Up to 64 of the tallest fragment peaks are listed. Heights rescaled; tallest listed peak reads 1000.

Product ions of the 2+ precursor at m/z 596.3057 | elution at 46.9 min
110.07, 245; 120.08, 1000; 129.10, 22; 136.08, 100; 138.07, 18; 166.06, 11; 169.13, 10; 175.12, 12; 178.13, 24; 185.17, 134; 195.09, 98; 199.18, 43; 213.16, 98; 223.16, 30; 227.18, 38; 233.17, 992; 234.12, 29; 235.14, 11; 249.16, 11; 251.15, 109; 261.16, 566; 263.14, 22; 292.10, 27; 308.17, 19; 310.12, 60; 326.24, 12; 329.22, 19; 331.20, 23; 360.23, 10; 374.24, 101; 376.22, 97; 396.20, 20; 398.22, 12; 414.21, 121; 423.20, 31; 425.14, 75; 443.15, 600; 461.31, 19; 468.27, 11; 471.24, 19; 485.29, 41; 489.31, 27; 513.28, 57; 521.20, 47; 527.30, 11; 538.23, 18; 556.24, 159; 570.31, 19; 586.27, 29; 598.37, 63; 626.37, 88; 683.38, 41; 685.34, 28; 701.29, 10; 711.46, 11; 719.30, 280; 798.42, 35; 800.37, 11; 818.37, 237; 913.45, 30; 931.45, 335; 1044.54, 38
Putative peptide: FLLVYLHGDD
Conf.: almost certain, 99%
Elemental formula: C57H82N12O16; Monoisotopic mass: 1190.5972 Da; Bonds covered: 6 of 9; Protein match: FAS-associated factor 2 (FAF2, Q96CS3); Species: Homo sapiens; Neutral mass: 1190.597 Da; Order taken from the database: H7-D10
Peak labels:
- 443.15: y4
- 556.24: y5
- 719.30: y6
- 818.37: y7
- 931.45: y8
- 1044.54: y9
- 261.16: b2
- 374.24: b3
- 425.14: y4-H2O
- 538.23: y5-H2O
- 701.29: y6-H2O
- 913.45: y8-H2O
- 233.17: a2
- 185.17: int. LV-CO
- 195.09: int. HG
- 199.18: int. LL-CO
- 213.16: int. LV
- 223.16: int. LH-CO
- 227.18: int. LL
- 235.14: int. VY-CO
- 251.15: int. LH
- 263.14: int. VY
- 308.17: int. LHG
- 310.12: int. HGD
- 326.24: int. LLV
- 376.22: int. LVY
- 414.21: int. YLH
- 423.20: int. LHGD
- 471.24: int. YLHG
- 489.31: int. LLVY
- 513.28: int. VYLH
- 110.07: imm(H)
- 120.08: imm(F)
- 136.08: imm(Y)

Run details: The sample comes from Homo sapiens. Note that fragmentation was by HCD.